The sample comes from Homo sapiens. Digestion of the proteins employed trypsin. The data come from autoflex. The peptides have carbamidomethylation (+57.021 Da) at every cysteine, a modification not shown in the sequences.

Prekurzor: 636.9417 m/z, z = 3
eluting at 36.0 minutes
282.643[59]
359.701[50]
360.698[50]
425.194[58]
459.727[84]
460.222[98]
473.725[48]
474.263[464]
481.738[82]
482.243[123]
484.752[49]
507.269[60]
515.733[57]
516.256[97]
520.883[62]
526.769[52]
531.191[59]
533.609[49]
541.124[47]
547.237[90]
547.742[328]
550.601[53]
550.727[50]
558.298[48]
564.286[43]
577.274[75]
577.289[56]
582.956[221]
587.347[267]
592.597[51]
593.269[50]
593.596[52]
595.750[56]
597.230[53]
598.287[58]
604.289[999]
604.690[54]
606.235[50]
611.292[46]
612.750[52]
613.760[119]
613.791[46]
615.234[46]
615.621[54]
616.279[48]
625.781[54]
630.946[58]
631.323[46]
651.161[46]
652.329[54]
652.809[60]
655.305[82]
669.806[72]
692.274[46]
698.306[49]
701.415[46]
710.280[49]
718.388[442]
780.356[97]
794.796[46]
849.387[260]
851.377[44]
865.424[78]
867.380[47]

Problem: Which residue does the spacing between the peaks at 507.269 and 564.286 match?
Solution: Difference 57.017, in line with glycine (G) (residue mass 57.021).

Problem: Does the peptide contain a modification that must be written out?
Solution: Yes; phosphorylation on S8 and oxidation on M10.

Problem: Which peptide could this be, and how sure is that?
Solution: HLQQGSES(ph)PM(ox)MIGELR (strong)

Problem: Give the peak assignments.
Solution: 282.643 is b5^2+ | 359.701 is y6^2+ | 425.194 is b8-H3PO4^2+ | 473.725 is b9-H3PO4^2+ | 474.263 is y4 | 481.738 is y8^2+ | 507.269 is b4 | 516.256 is y9-H3PO4^2+ | 547.237 is b10-H3PO4^2+ | 564.286 is b5 | 587.347 is y5 | 604.289 is prec-H3PO4^3+ | 612.750 is b11-H3PO4^2+ | 630.946 is prec-H2O^3+ | 652.809 is y12-H3PO4^2+ | 718.388 is y6 | 780.356 is b7 | 849.387 is b8-H3PO4 | 865.424 is y7